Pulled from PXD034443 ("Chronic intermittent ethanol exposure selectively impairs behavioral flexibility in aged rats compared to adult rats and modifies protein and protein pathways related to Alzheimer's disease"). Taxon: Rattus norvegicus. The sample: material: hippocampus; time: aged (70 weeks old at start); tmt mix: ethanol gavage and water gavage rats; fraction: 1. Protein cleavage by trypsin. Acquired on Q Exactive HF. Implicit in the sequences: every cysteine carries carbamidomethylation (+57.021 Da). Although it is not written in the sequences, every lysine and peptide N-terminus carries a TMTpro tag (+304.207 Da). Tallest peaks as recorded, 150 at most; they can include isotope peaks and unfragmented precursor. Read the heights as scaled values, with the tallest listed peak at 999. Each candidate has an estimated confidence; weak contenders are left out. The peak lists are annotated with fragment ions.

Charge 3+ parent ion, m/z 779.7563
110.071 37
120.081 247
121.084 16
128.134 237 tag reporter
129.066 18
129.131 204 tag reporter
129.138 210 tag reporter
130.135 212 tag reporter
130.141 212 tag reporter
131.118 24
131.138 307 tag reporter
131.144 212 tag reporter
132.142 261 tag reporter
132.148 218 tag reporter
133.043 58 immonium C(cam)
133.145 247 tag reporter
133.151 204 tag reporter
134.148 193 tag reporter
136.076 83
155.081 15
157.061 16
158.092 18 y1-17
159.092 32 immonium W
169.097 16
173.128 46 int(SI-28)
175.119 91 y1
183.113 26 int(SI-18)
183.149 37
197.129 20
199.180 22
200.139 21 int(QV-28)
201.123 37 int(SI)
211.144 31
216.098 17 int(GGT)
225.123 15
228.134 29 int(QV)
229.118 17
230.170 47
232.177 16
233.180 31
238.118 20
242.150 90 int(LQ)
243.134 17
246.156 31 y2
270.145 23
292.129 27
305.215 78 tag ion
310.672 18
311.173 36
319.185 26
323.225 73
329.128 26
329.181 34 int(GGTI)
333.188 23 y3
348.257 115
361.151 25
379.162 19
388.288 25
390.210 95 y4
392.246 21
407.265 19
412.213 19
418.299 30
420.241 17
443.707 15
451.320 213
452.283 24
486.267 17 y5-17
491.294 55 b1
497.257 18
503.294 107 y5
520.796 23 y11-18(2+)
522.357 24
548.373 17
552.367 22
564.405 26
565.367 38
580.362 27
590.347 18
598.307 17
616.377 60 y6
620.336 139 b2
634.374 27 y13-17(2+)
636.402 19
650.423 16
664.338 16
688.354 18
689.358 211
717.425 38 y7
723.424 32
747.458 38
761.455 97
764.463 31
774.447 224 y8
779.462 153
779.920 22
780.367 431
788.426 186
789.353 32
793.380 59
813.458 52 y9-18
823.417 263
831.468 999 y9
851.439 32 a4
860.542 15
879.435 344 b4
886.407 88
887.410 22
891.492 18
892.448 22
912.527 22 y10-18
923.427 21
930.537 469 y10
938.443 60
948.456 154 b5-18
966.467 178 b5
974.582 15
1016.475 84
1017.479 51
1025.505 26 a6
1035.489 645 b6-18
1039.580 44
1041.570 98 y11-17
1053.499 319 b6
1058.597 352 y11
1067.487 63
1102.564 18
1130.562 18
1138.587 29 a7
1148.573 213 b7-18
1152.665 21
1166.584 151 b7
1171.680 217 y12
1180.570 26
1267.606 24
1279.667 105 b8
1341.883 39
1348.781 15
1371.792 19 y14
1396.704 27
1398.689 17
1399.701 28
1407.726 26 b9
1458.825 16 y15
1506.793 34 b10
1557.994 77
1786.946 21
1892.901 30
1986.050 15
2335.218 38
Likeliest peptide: WECVSSILQVGGTIIGSAR (prob. 0.99)
Modified residues: only the fixed ones
Elemental formula: C96[13C]7H170N26[15N]2O31S
Calculated monoisotopic mass: 2336.2483 Da
Precursor error: -0.5 ppm
Intensity explained: 67%
Bond coverage: 17 of 18
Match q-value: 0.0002
Species: Rattus norvegicus
Observed mass: 2336.247 Da
Order not fixed by the main ion series: C3-V4